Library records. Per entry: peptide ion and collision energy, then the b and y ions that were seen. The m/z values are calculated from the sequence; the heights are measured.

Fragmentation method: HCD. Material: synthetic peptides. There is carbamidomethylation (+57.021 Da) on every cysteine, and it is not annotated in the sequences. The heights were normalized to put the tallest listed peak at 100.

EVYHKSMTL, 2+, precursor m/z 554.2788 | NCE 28
* [132.102,21] <y1>
* [229.118,39] <b2>
* [233.150,62] <y2>
* [358.692,26] <y6²⁺>
* [364.190,3] <y3>
* [392.182,4] <b3>
* [438.208,3] <b7²⁺>
* [440.223,100] <y7²⁺>
* [451.222,6] <y4>
* [488.731,32] <b8²⁺>
* [489.758,19] <y8²⁺>
* [529.241,11] <b4>
* [579.317,53] <y5>
* [657.336,9] <b5>
* [716.376,62] <y6>
* [744.367,9] <b6>
* [875.408,16] <b7>
* [879.439,69] <y7>
* [976.456,10] <b8>
* [978.508,1] <y8>

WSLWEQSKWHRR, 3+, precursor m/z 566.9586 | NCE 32
* [175.119,15] <y1>
* [274.119,9] <b2>
* [387.203,3] <b3>
* [435.246,3] <y6²⁺>
* [499.276,18] <y7²⁺>
* [563.797,37] <y8²⁺>
* [656.837,68] <y9²⁺>
* [713.379,69] <y10²⁺>
* [756.895,100] <y11²⁺>

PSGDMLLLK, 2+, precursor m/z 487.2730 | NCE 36
* [147.113,83] <y1>
* [185.092,29] <b2>
* [242.114,6] <b3>
* [260.197,69] <y2>
* [357.140,67] <b4>
* [373.281,49] <y3>
* [486.365,17] <y4>
* [488.181,35] <b5>
* [601.265,51] <b6>
* [617.405,24] <y5>
* [714.349,11] <b7>
* [732.432,6] <y6>
* [789.454,33] <y7>
* [876.486,100] <y8>

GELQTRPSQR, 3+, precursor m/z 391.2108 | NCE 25
* [175.119,2] <y1>
* [187.071,13] <b2>
* [244.135,1] <y4²⁺>
* [300.155,1] <b3>
* [322.185,3] <y5²⁺>
* [372.709,23] <y6²⁺>
* [390.210,1] <y3>
* [436.738,45] <y7²⁺>
* [487.262,7] <y4>
* [493.281,100] <y8²⁺>
* [557.802,1] <y9²⁺>
* [685.363,1] <b6>

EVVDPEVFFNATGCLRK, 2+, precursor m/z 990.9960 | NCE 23
* [229.118,3] <b2>
* [443.214,5] <b4>
* [633.350,1] <y5>
* [669.309,2] <b6>
* [734.398,1] <y6>
* [768.377,6] <b7>
* [769.893,100] <y13²⁺>
* [805.435,3] <y7>
* [827.406,13] <y14²⁺>
* [876.941,13] <y15²⁺>
* [915.446,4] <b8>
* [917.943,2] <b16²⁺>
* [919.478,5] <y8>
* [926.475,2] <y16²⁺>
* [1066.546,6] <y9>
* [1213.615,8] <y10>
* [1312.683,1] <y11>
* [1538.778,6] <y13>

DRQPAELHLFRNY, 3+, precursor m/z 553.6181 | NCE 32
* [182.081,8] <y1>
* [226.616,1] <y3²⁺>
* [249.127,4] <b4²⁺>
* [272.135,9] <b2>
* [284.646,6] <b5²⁺>
* [296.124,2] <y2>
* [349.167,8] <b6²⁺>
* [356.692,1] <y5²⁺>
* [400.194,24] <b3>
* [405.709,3] <b7²⁺>
* [425.222,76] <y6²⁺>
* [452.225,10] <y3>
* [474.238,54] <b8²⁺>
* [481.764,29] <y7²⁺>
* [530.780,13] <b9²⁺>
* [546.285,2] <y8²⁺>
* [568.284,17] <b5>
* [581.804,2] <y9²⁺>
* [599.294,74] <y4>
* [604.315,3] <b10²⁺>
* [630.330,9] <y10²⁺>
* [682.365,2] <b11²⁺>
* [694.359,1] <y11²⁺>
* [697.326,88] <b6>
* [712.378,100] <y5>
* [739.387,3] <b12²⁺>
* [810.410,69] <b7>
* [849.437,30] <y6>
* [947.469,3] <b8>
* [962.521,4] <y7>
* [1091.563,2] <y8>

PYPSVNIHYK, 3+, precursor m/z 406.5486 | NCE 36
* [147.113,38] <y1>
* [224.121,5] <y3²⁺>
* [261.123,66] <b2>
* [310.176,69] <y2>
* [358.176,2] <b3>
* [445.208,13] <b4>
* [447.235,100] <y3>
* [479.261,8] <y8²⁺>
* [560.319,21] <y4>
* [658.320,2] <b6>
* [674.362,32] <y5>
* [773.430,20] <y6>
* [860.462,60] <y7>
* [957.515,3] <y8>

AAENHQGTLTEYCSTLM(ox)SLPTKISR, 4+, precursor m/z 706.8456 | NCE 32
* [143.081,12] <b2>
* [175.119,14] <y1>
* [262.151,13] <y2>
* [272.124,3] <b3>
* [351.219,11] <y6²⁺>
* [375.235,12] <y3>
* [405.180,6] <b8²⁺>
* [407.761,3] <y7²⁺>
* [451.277,5] <y8²⁺>
* [461.723,2] <b9²⁺>
* [503.330,5] <y4>
* [503.930,6] <y13³⁺>
* [512.246,11] <b10²⁺>
* [523.226,7] <b5>
* [524.795,13] <y9²⁺>
* [558.285,5] <y14³⁺>
* [576.768,7] <b11²⁺>
* [581.337,12] <y10²⁺>
* [604.378,3] <y5>
* [631.860,15] <y11²⁺>
* [651.284,11] <b6>
* [675.376,41] <y12²⁺>
* [701.430,100] <y6>
* [708.306,9] <b7>
* [755.392,48] <y13²⁺>
* [809.354,25] <b8>
* [814.515,11] <y7>
* [836.923,36] <y14²⁺>
* [922.438,19] <b9>
* [951.969,6] <y16²⁺>
* [1023.485,5] <b10>
* [1048.582,13] <y9>
* [1152.528,15] <b11>
* [1161.666,7] <y10>
* [1315.591,4] <b12>
* [1349.746,4] <y12>

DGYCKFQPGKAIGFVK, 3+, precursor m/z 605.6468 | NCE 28
* [147.113,58] <y1>
* [173.056,9] <b2>
* [246.181,17] <y2>
* [336.119,20] <b3>
* [381.747,7] <y7²⁺>
* [386.160,3] <b6²⁺>
* [393.250,3] <y3>
* [410.258,3] <y8²⁺>
* [450.189,16] <b7²⁺>
* [450.271,18] <y4>
* [458.784,100] <y9²⁺>
* [496.150,14] <b4>
* [498.716,2] <b8²⁺>
* [522.814,3] <y10²⁺>
* [563.355,22] <y5>
* [596.348,25] <y11²⁺>
* [624.245,11] <b5>
* [626.793,12] <b11²⁺>
* [634.392,56] <y6>
* [660.395,30] <y12²⁺>
* [683.335,4] <b12²⁺>
* [711.845,4] <b13²⁺>
* [740.411,75] <y13²⁺>
* [762.487,10] <y7>
* [771.313,20] <b6>
* [785.380,12] <b14²⁺>
* [819.509,17] <y8>
* [821.942,14] <y14²⁺>
* [834.914,10] <b15²⁺>
* [850.453,2] <y15²⁺>
* [899.372,53] <b7>
* [916.561,61] <y9>
* [1053.446,6] <b9>
* [1191.688,3] <y11>

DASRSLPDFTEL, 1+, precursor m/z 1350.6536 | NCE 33
* [187.071,1] <b2>
* [261.145,1] <y2>
* [274.103,2] <b3>
* [362.192,1] <y3>
* [430.204,14] <b4>
* [509.261,1] <y4>
* [517.237,8] <b5>
* [630.321,11] <b6>
* [721.340,23] <y6>
* [727.373,9] <b7>
* [834.424,3] <y7>
* [842.400,100] <b8>
* [921.456,1] <y8>
* [989.469,3] <b9>
* [1077.557,1] <y9>
* [1090.516,1] <b10>
* [1164.589,2] <y10>
* [1219.559,8] <b11>
* [1235.627,25] <y11>

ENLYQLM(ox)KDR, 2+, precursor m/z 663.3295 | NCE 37
* [175.119,46] <y1>
* [244.093,100] <b2>
* [290.146,13] <y2>
* [339.684,1] <y5²⁺>
* [357.177,26] <b3>
* [403.713,2] <y6²⁺>
* [418.241,17] <y3>
* [485.245,9] <y7²⁺>
* [520.240,2] <b4>
* [541.787,4] <y8²⁺>
* [565.276,15] <y4>
* [598.808,1] <y9²⁺>
* [648.299,1] <b5>
* [678.360,25] <y5>
* [806.419,25] <y6>
* [969.482,24] <y7>
* [1082.566,5] <y8>

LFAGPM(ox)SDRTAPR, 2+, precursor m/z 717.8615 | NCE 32
* [175.119,30] <y1>
* [261.160,58] <b2>
* [272.172,33] <y2>
* [343.209,24] <y3>
* [401.712,9] <y7²⁺>
* [444.257,29] <y4>
* [523.756,8] <y9²⁺>
* [552.267,25] <y10²⁺>
* [587.785,23] <y11²⁺>
* [600.358,100] <y5>
* [661.320,11] <y12²⁺>
* [835.365,9] <b8>
* [1163.551,8] <b11>